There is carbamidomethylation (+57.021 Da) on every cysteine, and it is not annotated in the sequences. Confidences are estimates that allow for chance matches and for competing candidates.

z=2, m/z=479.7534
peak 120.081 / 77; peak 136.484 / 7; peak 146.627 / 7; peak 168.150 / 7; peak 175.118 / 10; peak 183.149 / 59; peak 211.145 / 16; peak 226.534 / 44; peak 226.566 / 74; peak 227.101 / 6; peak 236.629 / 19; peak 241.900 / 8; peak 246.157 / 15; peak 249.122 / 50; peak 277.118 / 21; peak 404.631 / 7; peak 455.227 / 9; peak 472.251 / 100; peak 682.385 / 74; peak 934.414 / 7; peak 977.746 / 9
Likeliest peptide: FEPIPEAR
Probability correct: 95%
Mods: none | Calculated monoisotopic mass: 957.4920 Da | Intensity explained: 73% | Cleavages seen: 4 of 7 | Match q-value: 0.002 | Precursor neutral mass: 957.492 Da
What each peak is:
y1: 175.118
y2: 246.157
y4: 472.251
y4^2+: 236.629
y6: 682.385
b2: 277.118
y4-NH3: 455.227
a2: 249.122
int PI-CO: 183.149
int PI: 211.145
int EP: 227.101
Imm-F: 120.081

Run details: Recorded for this sample: organism: Fervidobacterium sp; strain: DSM 21710; genome: CP126500. Proteolytic enzyme: trypsin. The spectra were recorded on Orbitrap Exploris 480.